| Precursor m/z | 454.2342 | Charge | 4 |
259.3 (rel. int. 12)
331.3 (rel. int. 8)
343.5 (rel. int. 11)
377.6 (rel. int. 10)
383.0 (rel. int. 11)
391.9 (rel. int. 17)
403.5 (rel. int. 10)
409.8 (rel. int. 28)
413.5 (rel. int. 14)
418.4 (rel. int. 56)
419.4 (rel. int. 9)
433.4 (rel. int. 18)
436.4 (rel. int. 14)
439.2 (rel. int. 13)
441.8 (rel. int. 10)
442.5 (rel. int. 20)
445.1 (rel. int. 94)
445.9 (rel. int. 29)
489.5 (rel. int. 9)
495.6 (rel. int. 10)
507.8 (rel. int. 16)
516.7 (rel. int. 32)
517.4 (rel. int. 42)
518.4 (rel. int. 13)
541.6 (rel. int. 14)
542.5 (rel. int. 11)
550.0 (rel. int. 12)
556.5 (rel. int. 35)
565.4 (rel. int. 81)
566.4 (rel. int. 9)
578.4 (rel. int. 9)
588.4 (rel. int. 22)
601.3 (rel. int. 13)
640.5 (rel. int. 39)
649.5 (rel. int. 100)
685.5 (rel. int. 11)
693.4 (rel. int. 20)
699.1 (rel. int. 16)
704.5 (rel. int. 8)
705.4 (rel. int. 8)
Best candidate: EGKKEDSEEPPAVSIAK
Match probability: 90%
Other candidates: none
Molecular formula: C77H128N20O30
Share of listed intensity explained: 49%
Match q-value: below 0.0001
Precursor neutral mass: 1812.908 Da
Order not fixed by the main ion series: E1-E9, I15-K17
Annotated peaks:
259.3 (rel. int. 12) ?
331.3 (rel. int. 8) y3
343.5 (rel. int. 11) ?
377.6 (rel. int. 10) ?
383.0 (rel. int. 11) ?
391.9 (rel. int. 17) y8^2+
403.5 (rel. int. 10) ?
409.8 (rel. int. 28) ?
413.5 (rel. int. 14) ?
418.4 (rel. int. 56) y4
419.4 (rel. int. 9) y4 M+1
433.4 (rel. int. 18) ?
436.4 (rel. int. 14) ?
439.2 (rel. int. 13) ?
441.8 (rel. int. 10) ?
442.5 (rel. int. 20) ?
445.1 (rel. int. 94) ?
445.9 (rel. int. 29) ?
489.5 (rel. int. 9) ?
495.6 (rel. int. 10) ?
507.8 (rel. int. 16) ?
516.7 (rel. int. 32) b9^2+
517.4 (rel. int. 42) y5
518.4 (rel. int. 13) y5 M+1
541.6 (rel. int. 14) ?
542.5 (rel. int. 11) ?
550.0 (rel. int. 12) ?
556.5 (rel. int. 35) ?
565.4 (rel. int. 81) b10^2+
566.4 (rel. int. 9) ?
578.4 (rel. int. 9) ?
588.4 (rel. int. 22) y6
601.3 (rel. int. 13) ?
640.5 (rel. int. 39) b12-18^2+
649.5 (rel. int. 100) b12^2+
685.5 (rel. int. 11) y7
693.4 (rel. int. 20) ?
699.1 (rel. int. 16) b13^2+
704.5 (rel. int. 8) ?
705.4 (rel. int. 8) ?

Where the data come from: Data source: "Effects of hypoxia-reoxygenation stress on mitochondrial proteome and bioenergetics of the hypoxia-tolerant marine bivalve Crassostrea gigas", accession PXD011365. Taxon: Magallana gigas. Sample conditions: material: gill mitochondria; extract: phosphoprotein-enriched mitochondrial proteins. Protease used: trypsin. Fragment tolerance: 0.5 m/z.